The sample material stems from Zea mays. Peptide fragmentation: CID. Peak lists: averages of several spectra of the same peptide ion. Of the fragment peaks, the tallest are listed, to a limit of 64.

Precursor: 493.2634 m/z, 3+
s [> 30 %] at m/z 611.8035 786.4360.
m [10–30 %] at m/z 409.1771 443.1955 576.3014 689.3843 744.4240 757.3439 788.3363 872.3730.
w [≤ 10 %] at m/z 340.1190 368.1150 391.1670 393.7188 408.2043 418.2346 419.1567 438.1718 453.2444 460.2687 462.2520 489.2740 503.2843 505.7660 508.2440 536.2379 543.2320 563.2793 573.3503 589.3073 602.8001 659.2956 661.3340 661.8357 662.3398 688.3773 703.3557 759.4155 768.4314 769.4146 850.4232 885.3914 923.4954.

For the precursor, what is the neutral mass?
Neutral mass = 3 × (m/z − 1.00728) = 1476.768 Da.

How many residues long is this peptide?
Number of residues: 15.

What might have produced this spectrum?
GVVPDSHPLSATAAR (0.99)

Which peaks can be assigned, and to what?
418.2346 is y4, 489.2740 is y5, 576.3014 is y6, 689.3843 is y7, 786.4360 is y8, 393.7188 is y8(2+), 923.4954 is y9, 462.2520 is y9(2+), 505.7660 is y10(2+), 563.2793 is y11(2+), 611.8035 is y12(2+), 408.2043 is y12(3+), 661.3340 is y13(2+), 768.4314 is y8-18, 769.4146 is y8-17, 453.2444 is y9-18(2+), 602.8001 is y12-18(2+), 340.1190 is internal-DSH, 661.8357 is y13(2+) M+1, 662.3398 is y13(2+) M+2